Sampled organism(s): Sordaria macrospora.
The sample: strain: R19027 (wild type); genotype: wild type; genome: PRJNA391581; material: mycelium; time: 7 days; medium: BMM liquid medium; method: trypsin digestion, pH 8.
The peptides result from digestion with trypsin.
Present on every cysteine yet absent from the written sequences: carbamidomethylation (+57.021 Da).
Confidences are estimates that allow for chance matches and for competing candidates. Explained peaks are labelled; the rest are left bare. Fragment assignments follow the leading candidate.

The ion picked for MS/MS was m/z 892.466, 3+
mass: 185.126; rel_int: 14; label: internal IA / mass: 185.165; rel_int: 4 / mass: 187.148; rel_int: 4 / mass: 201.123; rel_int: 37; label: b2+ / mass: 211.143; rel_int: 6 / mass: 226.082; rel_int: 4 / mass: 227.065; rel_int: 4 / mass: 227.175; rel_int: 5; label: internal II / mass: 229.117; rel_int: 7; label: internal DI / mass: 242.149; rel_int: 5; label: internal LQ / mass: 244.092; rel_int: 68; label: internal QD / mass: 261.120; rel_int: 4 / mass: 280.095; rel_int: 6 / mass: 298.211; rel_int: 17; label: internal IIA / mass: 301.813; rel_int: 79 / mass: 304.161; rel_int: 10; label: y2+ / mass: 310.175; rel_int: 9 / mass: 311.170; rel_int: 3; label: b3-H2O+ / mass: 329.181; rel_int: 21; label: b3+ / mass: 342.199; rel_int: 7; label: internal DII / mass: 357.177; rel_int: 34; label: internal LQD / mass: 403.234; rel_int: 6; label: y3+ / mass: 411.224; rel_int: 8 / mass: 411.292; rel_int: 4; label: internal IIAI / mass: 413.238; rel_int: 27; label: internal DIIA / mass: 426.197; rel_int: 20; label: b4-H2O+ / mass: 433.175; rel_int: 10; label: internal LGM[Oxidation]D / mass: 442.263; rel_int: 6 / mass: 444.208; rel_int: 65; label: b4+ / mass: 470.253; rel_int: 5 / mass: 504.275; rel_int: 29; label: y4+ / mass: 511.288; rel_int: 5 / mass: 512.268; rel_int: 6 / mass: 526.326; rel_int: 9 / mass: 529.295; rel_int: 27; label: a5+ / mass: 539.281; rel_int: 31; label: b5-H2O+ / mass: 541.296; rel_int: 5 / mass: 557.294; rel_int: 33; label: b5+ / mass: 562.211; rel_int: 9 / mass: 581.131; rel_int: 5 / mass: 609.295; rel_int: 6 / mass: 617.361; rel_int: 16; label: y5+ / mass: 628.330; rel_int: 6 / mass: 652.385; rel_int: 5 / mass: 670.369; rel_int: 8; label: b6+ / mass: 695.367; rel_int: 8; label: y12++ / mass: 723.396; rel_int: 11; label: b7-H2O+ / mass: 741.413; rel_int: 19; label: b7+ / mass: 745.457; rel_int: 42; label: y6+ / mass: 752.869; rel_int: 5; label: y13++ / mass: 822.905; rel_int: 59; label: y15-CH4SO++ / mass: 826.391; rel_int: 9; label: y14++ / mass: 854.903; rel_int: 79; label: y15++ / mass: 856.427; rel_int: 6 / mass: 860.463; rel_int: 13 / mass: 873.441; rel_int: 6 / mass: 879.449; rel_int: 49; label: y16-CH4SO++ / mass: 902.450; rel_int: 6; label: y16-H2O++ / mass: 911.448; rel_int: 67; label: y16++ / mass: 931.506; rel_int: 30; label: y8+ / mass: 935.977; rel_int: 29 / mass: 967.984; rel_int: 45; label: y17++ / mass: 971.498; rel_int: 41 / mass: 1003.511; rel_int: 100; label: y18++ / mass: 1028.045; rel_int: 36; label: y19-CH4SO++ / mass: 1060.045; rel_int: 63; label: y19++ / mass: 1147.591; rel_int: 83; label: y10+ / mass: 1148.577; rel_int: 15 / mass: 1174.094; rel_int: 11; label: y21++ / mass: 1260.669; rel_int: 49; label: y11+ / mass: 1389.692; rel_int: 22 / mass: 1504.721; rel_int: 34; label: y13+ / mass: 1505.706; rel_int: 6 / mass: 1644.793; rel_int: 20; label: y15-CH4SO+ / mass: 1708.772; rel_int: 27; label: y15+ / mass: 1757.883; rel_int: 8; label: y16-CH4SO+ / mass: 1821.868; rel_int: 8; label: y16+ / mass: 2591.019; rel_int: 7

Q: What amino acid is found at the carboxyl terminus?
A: R (arginine).

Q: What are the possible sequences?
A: SLQDIIAILGM[Oxidation]DELSEADKLTVER
Match probability: 99%

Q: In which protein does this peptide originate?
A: ATP synthase subunit beta (SMACR_04164, A0A8S8ZKG8), residues 421 to 444.

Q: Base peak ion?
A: m/z 1003.511: y18++, the last 18 residues (AILGMDELSEADKLTVER), charge 2+.